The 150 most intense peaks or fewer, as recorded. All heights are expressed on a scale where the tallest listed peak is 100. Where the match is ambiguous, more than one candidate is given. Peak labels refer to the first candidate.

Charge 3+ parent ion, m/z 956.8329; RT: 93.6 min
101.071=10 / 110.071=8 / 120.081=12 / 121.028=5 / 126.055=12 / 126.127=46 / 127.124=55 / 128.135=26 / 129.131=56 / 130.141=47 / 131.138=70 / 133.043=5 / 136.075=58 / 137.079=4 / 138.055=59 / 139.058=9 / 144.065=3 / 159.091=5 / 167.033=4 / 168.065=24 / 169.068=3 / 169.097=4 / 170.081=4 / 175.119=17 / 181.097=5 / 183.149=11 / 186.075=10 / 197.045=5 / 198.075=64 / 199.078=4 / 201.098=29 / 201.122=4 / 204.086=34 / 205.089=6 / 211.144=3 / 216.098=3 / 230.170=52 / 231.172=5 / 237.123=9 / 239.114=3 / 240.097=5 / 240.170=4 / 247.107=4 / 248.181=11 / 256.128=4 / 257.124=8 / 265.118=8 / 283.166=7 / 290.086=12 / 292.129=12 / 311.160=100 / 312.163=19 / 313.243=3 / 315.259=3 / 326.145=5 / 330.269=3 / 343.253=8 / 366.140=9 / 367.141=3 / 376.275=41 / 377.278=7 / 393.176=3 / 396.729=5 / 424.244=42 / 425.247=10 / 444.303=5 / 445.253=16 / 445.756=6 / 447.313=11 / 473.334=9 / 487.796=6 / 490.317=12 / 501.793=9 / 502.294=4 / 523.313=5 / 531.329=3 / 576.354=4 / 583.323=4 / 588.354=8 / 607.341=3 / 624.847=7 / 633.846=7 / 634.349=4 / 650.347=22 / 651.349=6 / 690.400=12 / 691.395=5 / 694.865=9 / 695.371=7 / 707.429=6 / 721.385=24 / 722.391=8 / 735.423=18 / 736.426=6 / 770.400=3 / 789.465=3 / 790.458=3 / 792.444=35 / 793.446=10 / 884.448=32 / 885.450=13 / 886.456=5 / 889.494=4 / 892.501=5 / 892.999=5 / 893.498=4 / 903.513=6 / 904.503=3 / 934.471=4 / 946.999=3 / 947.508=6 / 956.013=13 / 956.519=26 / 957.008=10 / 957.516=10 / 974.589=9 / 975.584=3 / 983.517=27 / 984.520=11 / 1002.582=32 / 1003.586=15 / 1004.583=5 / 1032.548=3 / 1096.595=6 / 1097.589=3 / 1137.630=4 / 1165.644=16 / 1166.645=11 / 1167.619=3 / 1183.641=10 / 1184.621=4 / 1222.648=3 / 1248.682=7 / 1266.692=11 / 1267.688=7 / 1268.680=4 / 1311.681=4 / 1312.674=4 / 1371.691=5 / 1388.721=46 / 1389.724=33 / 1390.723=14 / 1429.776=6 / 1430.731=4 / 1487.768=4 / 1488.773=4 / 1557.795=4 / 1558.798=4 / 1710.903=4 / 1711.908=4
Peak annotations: immonium Q 101.07, immonium F 120.08, tag reporter 126.13, tag reporter 127.12, tag reporter 128.14, tag reporter 129.13, tag reporter 130.14, tag reporter 131.14, immonium C(cam) 133.04, immonium Y 136.08, immonium Y M+1 137.08, intact tag 230.17, intact tag M+1 231.17, internal SGF 292.13, a1 315.26, b1 343.25, y1 376.28, y1 M+1 377.28, internal TYQ 393.18, b2 444.30, y2 490.32, b3 531.33, b4 588.35, y3 650.35, y3 M+1 651.35, a5 707.43, y4 721.39, y4 M+1 722.39, b5 735.42, b5 M+1 736.43, b6 792.44, b6 M+1 793.45, y5 884.45, y5 M+1 885.45, y5 M+2 886.46, b7 889.49, a8 974.59, y6 983.52, y6 M+1 984.52, b8 1002.58, b8 M+1 1003.59, b8 M+2 1004.58, y7 1096.60, y7 M+1 1097.59, b9 1165.64, b9 M+1 1166.65, y8 1183.64, b10-H2O 1248.68, b10 1266.69, b10 M+1 1267.69, y9 1311.68, y9 M+1 1312.67
Proposed sequence: (+229.16)-ITSGFGPIYTYQQSIVYAC(+57.02)NK(+229.16)
Estimated confidence: 90%
Could also be: nothing close
Modifications: a TMT 6/10/11-plex tag on the N-terminus, carbamidomethylation on C19 and a TMT 6/10/11-plex tag on K21
Calculated monoisotopic mass: 2867.4933 Da
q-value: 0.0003
Neutral mass: 2867.477 Da
Stretches of unproven order: Y11-Q12

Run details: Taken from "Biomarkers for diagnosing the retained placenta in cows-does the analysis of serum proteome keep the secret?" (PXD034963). Source organism: Bos taurus. The sample: material: serum; time: 12-24 h after calving; mixed groups: retained placenta and physiologic puerperium samples plus pooled internal standard. Proteins were proteolysed with trypsin. These spectra were measured on Q Exactive.